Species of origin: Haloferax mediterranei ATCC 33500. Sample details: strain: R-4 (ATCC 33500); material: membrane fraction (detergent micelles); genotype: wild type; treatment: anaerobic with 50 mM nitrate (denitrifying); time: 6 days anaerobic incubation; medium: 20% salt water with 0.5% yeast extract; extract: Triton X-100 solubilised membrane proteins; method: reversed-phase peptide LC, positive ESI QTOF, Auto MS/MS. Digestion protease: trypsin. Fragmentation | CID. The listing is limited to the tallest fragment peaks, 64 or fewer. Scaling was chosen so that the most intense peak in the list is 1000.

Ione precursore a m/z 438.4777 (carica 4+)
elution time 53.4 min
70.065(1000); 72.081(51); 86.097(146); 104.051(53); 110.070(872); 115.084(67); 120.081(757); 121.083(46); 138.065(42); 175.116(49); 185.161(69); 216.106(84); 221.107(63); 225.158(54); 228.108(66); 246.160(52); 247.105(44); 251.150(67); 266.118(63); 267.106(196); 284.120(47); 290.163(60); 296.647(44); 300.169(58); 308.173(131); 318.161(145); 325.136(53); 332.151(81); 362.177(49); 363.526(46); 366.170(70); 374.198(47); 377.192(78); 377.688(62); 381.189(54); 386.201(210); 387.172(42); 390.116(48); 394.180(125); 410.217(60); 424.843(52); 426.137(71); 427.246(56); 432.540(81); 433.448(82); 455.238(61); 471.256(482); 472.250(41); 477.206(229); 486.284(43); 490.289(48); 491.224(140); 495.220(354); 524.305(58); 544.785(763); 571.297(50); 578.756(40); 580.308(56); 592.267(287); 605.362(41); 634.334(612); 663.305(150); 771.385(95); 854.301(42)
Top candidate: EHIDPAFGLHPYQAR
Match confidence: high
Precursor error: +13.1 ppm
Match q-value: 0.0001
Protein match: Succinate--CoA ligase [ADP-forming] subunit beta (sucC, I3R7E5)
Species: Haloferax mediterranei
Measured neutral mass: 1749.882 Da
Order not shown by the fragments: E1-H2, I3-D4, G8-L9, P11-Q13
Peak annotations: 175.116 is y1 +R, 246.160 is y2 +A, 634.334 is y5 +PYQ, 771.385 is y6 +H, 386.201 is y6^2+, 471.256 is y8^2+ +GL, 544.785 is y9^2+ +F, 363.526 is y9^3+, 580.308 is y10^2+ +A, 267.106 is b2 +EH, 495.220 is b4 +ID, 592.267 is b5 +P, 663.305 is b6 +A, 377.688 is y6-17^2+, 362.177 is b3-18, 477.206 is b4-18, 251.150 is internal HI, 308.173 is internal GLH, 455.238 is internal FGLH, 70.065 is imm. P, 86.097 is imm. L/I, 110.070 is imm. H, 120.081 is imm. F, 121.083 is imm. F isotope